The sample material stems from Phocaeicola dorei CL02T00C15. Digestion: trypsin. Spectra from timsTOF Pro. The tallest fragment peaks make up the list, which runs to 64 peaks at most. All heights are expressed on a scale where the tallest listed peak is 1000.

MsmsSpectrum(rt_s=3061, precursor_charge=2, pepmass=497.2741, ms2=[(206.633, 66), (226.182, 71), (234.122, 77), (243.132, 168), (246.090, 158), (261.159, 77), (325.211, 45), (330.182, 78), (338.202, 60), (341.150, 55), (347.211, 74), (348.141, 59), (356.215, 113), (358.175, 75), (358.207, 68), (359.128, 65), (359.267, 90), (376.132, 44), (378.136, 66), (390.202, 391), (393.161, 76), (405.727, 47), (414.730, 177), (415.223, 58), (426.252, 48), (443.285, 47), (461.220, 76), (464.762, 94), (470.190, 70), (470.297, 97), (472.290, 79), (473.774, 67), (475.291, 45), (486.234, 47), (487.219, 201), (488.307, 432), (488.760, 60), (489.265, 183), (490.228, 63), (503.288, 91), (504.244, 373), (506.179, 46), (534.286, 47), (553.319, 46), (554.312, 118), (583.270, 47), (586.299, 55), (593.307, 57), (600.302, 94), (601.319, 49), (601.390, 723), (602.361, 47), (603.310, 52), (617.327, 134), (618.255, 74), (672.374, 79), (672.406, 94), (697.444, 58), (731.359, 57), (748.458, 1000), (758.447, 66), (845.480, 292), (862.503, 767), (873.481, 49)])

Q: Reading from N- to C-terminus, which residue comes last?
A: Residue: lysine (K).

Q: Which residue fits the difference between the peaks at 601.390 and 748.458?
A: The gap comes to 147.068. The residue that fits is phenylalanine (F), residue mass 147.068.

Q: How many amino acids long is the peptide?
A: Its length is 8 residues.

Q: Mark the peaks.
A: y6+ at 748.458 | y7+ at 862.503 | y5+ at 601.390 | y4+ at 488.307 | int(FLE) at 390.202 | int(NFLE) at 504.244 | y7-NH3+ at 845.480 | int(LE) at 243.132 | b2+ at 246.090 | int(LEL) at 356.215 | y4-H2O+ at 470.297 | int(FLEL) at 503.288 | y3+ at 359.267 | int(FL) at 261.159 | b3+ at 393.161 | b5-NH3+ at 618.255 | parent-NH3++ at 488.760 | b3-NH3+ at 376.132

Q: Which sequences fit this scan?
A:
1) MNFLELVK (confidence 99%)

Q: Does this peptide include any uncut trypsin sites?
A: No missed cleavages.

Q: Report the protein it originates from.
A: Nitroreductase (CE91St7_23110, A0AA37KGM9), residues 3 to 10; number of other genes with the same peptide: 2.

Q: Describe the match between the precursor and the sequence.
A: The expected m/z is 497.2755, making the error -2.9 ppm.